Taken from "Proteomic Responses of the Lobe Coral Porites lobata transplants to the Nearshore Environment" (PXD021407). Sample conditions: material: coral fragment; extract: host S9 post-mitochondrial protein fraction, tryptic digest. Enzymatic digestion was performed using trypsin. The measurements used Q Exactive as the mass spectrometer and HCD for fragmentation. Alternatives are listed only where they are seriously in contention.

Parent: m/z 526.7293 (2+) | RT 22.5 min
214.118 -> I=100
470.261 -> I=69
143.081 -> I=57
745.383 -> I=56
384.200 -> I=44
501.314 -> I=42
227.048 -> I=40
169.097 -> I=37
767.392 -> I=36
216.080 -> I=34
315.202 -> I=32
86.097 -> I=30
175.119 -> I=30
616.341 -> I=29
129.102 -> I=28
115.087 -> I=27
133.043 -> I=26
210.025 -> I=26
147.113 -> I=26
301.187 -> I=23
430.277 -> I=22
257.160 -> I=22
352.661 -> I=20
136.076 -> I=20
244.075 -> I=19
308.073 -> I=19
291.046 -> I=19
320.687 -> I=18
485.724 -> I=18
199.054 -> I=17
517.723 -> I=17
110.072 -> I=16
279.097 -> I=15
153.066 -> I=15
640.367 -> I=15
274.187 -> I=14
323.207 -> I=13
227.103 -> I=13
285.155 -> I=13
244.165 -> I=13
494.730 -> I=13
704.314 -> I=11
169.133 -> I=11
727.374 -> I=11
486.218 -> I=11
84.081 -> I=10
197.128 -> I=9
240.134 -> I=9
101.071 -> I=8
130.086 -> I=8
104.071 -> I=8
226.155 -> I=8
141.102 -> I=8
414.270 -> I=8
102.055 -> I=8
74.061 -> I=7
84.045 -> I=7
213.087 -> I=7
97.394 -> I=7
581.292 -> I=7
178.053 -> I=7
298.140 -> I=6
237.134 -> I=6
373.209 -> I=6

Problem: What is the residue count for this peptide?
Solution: The peptide is 9 residues long.

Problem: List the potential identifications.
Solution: C[+57.0215]M[+15.9949]EDAGVVR
Assignment confidence: 99%
Runners-up: nothing close

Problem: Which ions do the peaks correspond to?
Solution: imm. E-H2O = 84.045; imm. E = 102.055; a(1) = 133.043; y(1) = 175.119; b(2)-CH4SO = 244.075; y(2)-NH3 = 257.160; y(2) = 274.187; b(2) = 308.073; y(4) = 430.277; precursor-CH4SO²⁺ = 494.730; y(5) = 501.314; precursor-H2O²⁺ = 517.723; y(6) = 616.341; y(7)-H2O = 727.374; y(7) = 745.383

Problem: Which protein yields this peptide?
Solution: Uncharacterized protein (PLOB_00016283, A0ABN8MU05), residues 183 to 191.

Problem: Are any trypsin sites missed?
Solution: Zero missed sites.

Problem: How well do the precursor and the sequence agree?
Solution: Theory gives m/z 526.7286; the error is then +1.3 ppm.